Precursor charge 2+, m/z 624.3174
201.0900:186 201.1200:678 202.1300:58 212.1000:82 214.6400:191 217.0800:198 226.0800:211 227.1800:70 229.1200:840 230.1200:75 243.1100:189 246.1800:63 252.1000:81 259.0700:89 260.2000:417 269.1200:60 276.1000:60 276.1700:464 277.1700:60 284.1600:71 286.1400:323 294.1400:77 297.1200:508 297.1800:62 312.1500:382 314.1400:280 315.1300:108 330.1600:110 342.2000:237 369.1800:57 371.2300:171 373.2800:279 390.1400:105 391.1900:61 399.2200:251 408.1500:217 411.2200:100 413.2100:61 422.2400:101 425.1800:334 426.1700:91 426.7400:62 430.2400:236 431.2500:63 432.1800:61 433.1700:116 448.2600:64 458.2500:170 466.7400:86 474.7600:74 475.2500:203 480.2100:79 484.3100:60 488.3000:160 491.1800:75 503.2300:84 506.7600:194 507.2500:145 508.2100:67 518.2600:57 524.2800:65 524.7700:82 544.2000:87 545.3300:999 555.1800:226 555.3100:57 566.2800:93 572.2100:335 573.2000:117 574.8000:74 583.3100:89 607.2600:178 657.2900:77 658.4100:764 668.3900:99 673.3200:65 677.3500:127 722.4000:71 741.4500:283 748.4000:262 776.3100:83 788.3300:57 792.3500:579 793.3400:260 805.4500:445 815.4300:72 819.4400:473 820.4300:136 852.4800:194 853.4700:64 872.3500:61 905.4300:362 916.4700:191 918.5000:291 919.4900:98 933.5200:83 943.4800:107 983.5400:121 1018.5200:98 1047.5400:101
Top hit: EANQM(ox)LGDLIK
Match probability: 99%
Not ruled out: none close
Modified residues: oxidation on M5
Chemical formula: C52H90N14O19S
Precursor error: -2.0 ppm
Explained intensity: 35%
Bond coverage: 8 of 10
From protein: Pyruvate carboxylase, mitochondrial (Pc, P52873)
Position in protein: 896-906
Organism: Rattus norvegicus
Peaks accounted for: b(2) at 201.0900 | y(2) at 260.2000 | int LGD at 286.1400 | b(3)-H2O at 297.1200 | b(3) at 315.1300 | int DLI at 342.2000 | y(3) at 373.2800 | b(4)-H2O at 425.1800 | b(4)-NH3 at 426.1700 | y(8)-H2O++ at 458.2500 | y(4) at 488.3000 | int NQM(ox)L at 503.2300 | y(9)++ at 524.2800 | y(5) at 545.3300 | b(5)-H2O at 572.2100 | b(5)-NH3 at 573.2000 | y(6) at 658.4100 | y(7)-CH4SO at 741.4500 | y(7) at 805.4500 | y(8)-NH3 at 916.4700 | y(8) at 933.5200 | y(9) at 1047.5400

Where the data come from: This one is from Rattus norvegicus. Digestion of the proteins employed trypsin. MS instrument: Q Exactive HF-X.